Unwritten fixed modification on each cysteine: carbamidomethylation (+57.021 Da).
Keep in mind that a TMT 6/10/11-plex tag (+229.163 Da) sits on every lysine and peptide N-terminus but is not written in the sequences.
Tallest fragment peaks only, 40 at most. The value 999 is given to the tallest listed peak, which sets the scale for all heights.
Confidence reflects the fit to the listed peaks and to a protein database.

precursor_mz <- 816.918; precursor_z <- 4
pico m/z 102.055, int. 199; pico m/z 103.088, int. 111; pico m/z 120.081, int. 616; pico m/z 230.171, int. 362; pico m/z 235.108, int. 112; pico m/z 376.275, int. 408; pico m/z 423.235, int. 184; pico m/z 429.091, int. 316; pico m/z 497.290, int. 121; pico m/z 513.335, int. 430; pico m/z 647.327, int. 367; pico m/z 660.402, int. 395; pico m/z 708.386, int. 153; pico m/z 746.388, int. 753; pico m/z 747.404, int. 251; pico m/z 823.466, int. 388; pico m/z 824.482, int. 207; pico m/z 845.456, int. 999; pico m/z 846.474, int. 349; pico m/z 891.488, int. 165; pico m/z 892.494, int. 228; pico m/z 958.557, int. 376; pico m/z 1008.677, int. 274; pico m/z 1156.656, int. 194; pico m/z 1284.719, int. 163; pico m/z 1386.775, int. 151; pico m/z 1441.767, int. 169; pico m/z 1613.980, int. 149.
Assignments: y1+ +K 376.275, y2+ +H 513.335, y3+ +F 660.402, y4+ +Y 823.466, b4+ 647.327, b5+ +V 746.388, b6+ +V 845.456, internal FS 235.108, imm. E 102.055, imm. F 120.081, tag ion 230.171
First choice: NTDSVVIFSGEGSDELTQGYIYFHK
P(correct): 0.90
Modifications: only the fixed ones | Theoretical neutral mass: 3263.6392 Da | Explained intensity: 59% | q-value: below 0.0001 | Protein match: Asparagine synthetase [glutamine-hydrolyzing] (Asns, P49088) | Position in protein: 355-379 | Taxon: Rattus norvegicus | Residues the ladder does not order: N1-S4, I7-I21

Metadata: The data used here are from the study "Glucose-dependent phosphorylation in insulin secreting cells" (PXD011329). The sample was obtained from Rattus norvegicus. Sample details: strain: INS-1E; material: cell lysate; medium: Krebs-Ringer bicarbonate HEPES buffer; multiplexed conditions: high glucose 16.7 mM and low glucose 2.5 mM at 5, 30 and 60 min. Digestion of the proteins employed trypsin. Which instrument? LTQ Orbitrap Elite.